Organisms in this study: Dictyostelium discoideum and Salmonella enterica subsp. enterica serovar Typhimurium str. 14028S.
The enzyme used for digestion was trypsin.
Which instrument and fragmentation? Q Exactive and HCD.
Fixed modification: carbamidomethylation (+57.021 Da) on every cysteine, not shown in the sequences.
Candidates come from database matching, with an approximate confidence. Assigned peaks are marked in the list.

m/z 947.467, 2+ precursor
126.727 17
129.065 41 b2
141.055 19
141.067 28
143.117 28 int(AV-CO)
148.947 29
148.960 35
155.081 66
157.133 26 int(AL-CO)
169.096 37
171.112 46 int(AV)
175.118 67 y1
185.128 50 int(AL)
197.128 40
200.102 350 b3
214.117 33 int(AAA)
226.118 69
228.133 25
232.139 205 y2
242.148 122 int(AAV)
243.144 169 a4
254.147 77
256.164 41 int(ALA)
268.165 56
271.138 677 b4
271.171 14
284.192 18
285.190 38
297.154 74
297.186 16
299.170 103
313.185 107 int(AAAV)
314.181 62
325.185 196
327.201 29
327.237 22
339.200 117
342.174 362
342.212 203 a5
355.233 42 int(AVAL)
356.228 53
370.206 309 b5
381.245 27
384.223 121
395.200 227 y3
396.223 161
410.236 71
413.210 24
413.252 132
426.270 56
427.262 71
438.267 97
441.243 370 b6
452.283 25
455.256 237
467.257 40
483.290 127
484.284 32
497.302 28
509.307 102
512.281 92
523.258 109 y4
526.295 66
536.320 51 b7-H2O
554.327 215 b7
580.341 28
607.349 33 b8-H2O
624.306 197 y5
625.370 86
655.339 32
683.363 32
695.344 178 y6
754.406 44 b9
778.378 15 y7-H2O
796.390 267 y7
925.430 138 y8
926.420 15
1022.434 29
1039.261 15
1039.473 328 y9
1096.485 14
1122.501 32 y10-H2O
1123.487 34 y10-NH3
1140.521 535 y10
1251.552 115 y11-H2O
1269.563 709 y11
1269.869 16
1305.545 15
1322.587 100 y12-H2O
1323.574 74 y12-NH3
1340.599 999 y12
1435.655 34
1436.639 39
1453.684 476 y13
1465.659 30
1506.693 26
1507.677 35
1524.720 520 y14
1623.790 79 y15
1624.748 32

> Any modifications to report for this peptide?
No modification to report.

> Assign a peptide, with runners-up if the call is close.
GAAAVALAETNETATQYGR (almost certain, 99%)

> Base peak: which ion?
For m/z 1340.599, the assignment is y12: the last 12 residues (AETNETATQYGR), charge 1+.